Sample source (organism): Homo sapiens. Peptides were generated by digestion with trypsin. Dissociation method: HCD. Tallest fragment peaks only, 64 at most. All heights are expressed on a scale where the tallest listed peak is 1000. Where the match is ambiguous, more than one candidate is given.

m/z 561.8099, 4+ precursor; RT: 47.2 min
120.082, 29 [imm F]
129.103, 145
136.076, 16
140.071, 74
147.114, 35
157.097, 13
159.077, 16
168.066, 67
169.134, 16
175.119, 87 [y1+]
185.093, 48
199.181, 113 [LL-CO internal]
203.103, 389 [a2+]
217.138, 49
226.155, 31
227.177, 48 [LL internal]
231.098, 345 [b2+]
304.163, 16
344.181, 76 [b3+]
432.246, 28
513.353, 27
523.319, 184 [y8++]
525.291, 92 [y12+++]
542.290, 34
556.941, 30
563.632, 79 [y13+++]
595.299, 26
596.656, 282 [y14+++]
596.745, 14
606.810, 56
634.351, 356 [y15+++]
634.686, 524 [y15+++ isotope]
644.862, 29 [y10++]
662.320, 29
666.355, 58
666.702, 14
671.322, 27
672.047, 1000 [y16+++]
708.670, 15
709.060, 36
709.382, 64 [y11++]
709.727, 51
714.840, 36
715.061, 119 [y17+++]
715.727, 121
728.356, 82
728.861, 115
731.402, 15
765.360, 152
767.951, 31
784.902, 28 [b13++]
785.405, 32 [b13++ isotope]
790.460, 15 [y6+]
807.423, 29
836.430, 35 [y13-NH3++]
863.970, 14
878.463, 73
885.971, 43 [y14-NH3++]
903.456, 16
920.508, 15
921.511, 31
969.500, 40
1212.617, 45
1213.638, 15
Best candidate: TELLVDRENEVRNFQLLR
How sure: 99%
Alternative assignments: none
Modifications: none | Formula: C97H162N30O31 | Mass error: +3.7 ppm | Intensity explained: 69% | Cleavages seen: 12 of 17 | From protein: Ethanolamine kinase 2 (ETNK2, Q9NVF9) | Protein positions: 118-135 | Species: Homo sapiens | Precursor neutral mass: 2243.210 Da | Residues whose order the peaks leave open: N9-E10, V11-R12, F14-L17